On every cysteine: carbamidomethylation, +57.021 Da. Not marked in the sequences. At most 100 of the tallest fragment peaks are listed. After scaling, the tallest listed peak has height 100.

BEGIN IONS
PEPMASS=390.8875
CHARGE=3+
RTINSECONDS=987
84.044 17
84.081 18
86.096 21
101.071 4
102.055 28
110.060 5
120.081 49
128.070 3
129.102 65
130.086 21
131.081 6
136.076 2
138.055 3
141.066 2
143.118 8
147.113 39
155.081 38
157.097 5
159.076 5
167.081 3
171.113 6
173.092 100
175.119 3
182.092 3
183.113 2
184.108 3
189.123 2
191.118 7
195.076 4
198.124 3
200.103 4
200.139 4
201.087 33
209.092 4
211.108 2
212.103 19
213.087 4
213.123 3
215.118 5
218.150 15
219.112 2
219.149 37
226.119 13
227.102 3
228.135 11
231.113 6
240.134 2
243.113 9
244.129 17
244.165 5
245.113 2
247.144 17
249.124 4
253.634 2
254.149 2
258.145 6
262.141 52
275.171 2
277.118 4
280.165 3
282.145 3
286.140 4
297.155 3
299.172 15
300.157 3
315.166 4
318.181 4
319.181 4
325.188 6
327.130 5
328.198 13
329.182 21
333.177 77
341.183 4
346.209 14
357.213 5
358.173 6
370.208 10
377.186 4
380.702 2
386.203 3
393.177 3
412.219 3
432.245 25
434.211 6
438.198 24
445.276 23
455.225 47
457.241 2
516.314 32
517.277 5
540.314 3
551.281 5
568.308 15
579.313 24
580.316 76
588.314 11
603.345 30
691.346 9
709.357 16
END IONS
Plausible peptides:
1) KDPNISAVQAK, firm, 99%
Monoisotopic mass: 1169.6404 Da; Error: +0.2 ppm; Share of listed intensity explained: 41%; Backbone bonds with an ion: 9 of 10; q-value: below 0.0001; Organism: Pisum sativum; Residues whose order the peaks leave open: K1-D2
What each peak is: 84.044 = imm(Q-NH3), 84.081 = imm(K-NH3), 86.096 = imm(L/I), 101.071 = imm(Q), 129.102 = y1-H2O, 130.086 = y1-NH3, 147.113 = y1, 200.139 = y2-H2O, 218.150 = y2, 219.112 = b4-H2O^2, 226.119 = b2-H2O, 227.102 = b2-NH3, 240.134 = internal-SAV-H2O, 244.129 = b2, 258.145 = internal-SAV, 297.155 = internal-NIS-H2O, 299.172 = internal-AVQ, 315.166 = internal-NIS, 325.188 = internal-PNI, 327.130 = internal-DPN, 328.198 = y3-H2O, 329.182 = y3-NH3, 341.183 = b3, 346.209 = y3, 370.208 = internal-AVQA, 386.203 = internal-NISA, 412.219 = internal-PNIS, 438.198 = b4-NH3, 445.276 = y4, 455.225 = b4, 516.314 = y5, 540.314 = a5, 551.281 = b5-NH3, 568.308 = b5, 603.345 = y6, 709.357 = b7-NH3

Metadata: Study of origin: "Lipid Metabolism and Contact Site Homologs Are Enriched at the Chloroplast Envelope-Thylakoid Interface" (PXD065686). organism=Lathyrus oleraceus. Sample details: material: chloroplast membrane fraction; extract: sucrose gradient membrane fraction, in-gel tryptic digest. Enzymatic digestion was performed using trypsin. Mass spectrometer: Orbitrap Eclipse.